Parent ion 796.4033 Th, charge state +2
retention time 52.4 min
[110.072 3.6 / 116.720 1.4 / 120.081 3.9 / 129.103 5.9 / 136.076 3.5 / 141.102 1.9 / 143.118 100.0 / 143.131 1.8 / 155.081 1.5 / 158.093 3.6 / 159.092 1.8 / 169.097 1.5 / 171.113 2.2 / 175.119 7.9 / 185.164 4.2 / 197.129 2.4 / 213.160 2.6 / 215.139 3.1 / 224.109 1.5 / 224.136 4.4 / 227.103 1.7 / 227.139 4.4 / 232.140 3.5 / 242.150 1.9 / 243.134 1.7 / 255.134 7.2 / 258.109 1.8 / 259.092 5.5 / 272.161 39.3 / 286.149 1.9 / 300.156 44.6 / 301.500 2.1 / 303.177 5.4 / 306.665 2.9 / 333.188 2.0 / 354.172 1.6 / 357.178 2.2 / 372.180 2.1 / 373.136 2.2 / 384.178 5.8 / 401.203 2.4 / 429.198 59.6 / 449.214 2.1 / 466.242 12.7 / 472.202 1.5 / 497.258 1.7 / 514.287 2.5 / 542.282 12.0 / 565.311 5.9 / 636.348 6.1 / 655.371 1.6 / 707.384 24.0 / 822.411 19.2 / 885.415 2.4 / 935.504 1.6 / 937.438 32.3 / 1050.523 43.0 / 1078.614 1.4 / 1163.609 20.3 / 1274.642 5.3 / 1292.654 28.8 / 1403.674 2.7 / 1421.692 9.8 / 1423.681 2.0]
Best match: [+57.0215]-IEEILDDAAVYAGR - very likely, 85%
Modified residues: carbamidomethylation on the N-terminus; Monoisotopic mass: 1590.7890 Da; Error: +1.9 ppm; Protein match: Enolase (eno, A0ABY6I711); Position in protein: 407-420; Species: Streptomyces peucetius; Measured neutral mass: 1590.792 Da
Peak identities: {"143.118": "a1", "429.198": "b3", "300.156": "b2", "1050.523": "y10", "272.161": "a2", "937.438": "y9", "1292.654": "y12", "707.384": "y7", "1163.609": "y11", "822.411": "y8", "466.242": "y4", "542.282": "b4", "1421.692": "y13", "175.119": "y1", "636.348": "y6", "565.311": "y5", "259.092": "int. EE", "303.177": "y3", "1274.642": "y12-H2O", "158.093": "y1-NH3", "232.140": "y2", "136.076": "immonium Y", "215.139": "int. EI-CO", "1403.674": "y13-H2O", "514.287": "a4", "885.415": "b7", "401.203": "a3", "373.136": "int. DDAA", "357.178": "int. DAAV", "171.113": "b1", "449.214": "y4-NH3", "372.180": "int. EEI", "242.150": "int. AAV", "286.149": "y3-NH3", "258.109": "int. DAA", "243.134": "int. EI", "655.371": "b5"}

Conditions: Origin (species): Streptomyces peucetius subsp. caesius. Protease used: trypsin. The measurements used Q Exactive HF as the mass spectrometer and HCD for fragmentation.